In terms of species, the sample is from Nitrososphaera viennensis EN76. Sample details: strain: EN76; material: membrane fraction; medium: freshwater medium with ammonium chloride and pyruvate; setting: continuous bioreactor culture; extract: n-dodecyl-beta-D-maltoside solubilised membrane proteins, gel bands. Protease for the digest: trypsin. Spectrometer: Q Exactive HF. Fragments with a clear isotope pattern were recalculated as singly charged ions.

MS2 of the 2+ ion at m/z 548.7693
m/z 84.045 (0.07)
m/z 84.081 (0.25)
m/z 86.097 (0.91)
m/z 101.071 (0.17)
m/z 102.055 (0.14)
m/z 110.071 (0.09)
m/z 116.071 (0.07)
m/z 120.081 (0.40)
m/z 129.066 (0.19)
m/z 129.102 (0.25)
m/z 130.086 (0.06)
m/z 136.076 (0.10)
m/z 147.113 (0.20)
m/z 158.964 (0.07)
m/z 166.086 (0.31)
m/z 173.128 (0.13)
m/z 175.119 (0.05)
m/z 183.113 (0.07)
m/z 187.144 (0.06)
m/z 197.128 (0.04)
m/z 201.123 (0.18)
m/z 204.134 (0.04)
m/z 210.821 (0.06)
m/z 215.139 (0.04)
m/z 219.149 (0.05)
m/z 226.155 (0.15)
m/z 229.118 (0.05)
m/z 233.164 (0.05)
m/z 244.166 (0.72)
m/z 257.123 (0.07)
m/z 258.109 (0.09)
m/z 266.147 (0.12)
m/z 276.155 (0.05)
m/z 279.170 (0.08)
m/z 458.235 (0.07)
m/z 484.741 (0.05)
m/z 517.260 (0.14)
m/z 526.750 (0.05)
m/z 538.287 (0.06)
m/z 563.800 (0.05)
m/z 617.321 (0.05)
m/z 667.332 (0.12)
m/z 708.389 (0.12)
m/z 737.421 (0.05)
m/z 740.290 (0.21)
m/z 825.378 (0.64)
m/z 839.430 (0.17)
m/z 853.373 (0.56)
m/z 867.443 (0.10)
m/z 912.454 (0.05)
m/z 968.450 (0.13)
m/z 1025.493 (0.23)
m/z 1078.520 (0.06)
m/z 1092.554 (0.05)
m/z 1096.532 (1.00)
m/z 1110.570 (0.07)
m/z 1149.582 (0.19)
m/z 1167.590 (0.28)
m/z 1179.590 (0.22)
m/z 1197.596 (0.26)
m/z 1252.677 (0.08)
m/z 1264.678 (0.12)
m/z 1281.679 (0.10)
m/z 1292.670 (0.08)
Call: AGEMEVTLPK, carrying a sodium ion in place of a proton (+21.982 Da) at an undetermined site
Est. probability: 90%
Alternative assignments: none in contention
From protein: Putative Copper binding protein, plastocyanin/azurin family (NVIE_014370, A0A060HJH3)
Protein positions: 185-194
Observed mass: 1095.524 Da
Ion assignments: immonium E-H2O 84.045, immonium K-NH3 84.081, immonium L/I 86.097, a2 101.071, immonium E 102.055, b2 129.066, y1-H2O 129.102, y1-NH3 130.086, y1 147.113, y2-H2O 226.155, y2 244.166, b3 258.109, y8 2+ 484.741, y6 708.389, b7 740.290, a8 825.378, y7 839.430, b8 853.373, y9 1025.493, parent 1096.532